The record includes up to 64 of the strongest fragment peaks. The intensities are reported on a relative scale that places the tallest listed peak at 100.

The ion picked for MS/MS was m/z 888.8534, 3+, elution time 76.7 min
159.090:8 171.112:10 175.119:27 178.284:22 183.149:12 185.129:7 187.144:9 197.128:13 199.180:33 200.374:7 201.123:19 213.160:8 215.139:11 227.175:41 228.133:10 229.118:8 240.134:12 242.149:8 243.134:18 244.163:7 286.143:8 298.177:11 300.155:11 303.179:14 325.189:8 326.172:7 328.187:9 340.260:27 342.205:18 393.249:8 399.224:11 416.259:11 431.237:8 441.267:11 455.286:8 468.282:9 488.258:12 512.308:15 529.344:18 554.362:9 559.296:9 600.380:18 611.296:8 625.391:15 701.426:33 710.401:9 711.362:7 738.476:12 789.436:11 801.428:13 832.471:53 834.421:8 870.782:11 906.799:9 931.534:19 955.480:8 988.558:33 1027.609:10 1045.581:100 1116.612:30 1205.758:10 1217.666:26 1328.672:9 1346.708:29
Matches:
1. LLLLDVAPLSLGIETAGGVMTALIQR (confidence 99%)
Mods: none
Calculated mass: 2663.5296 Da
Precursor error: +3.3 ppm
Share of listed intensity explained: 69%
Identified fragments:
y10	1045.581
y7	832.471
b2	227.175
a2	199.180
y6	701.426
y9	988.558
y11	1116.612
y13	1346.708
b3	340.260
y1	175.119
y12	1217.666
y8	931.534
internal LS	201.123
internal IE	243.134
internal LLD	342.205
y5	600.380
y4	529.344
y2	303.179
b7	738.476
internal GIE	300.155
y3	416.259
internal PLS	298.177
internal LDVA	399.224
internal LLDV	441.267
internal IE-CO	215.139
b12	1205.758
internal VA	171.112
internal PLSLG	468.282
internal LDV	328.187
internal IQ	242.149
internal LD	229.118
internal LLLD	455.286
internal AL	185.129

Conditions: Metaproteomic survey of the coral holobiont in nine reef-building coral species sampled as apparently healthy colonies or colonies with Stony Coral Tissue Loss Disease (SCTLD), to find molecular traits of disease progression shared across species. The runs here cover six species. Cleavage enzyme: trypsin. The mass spectrometer was Orbitrap Fusion Lumos.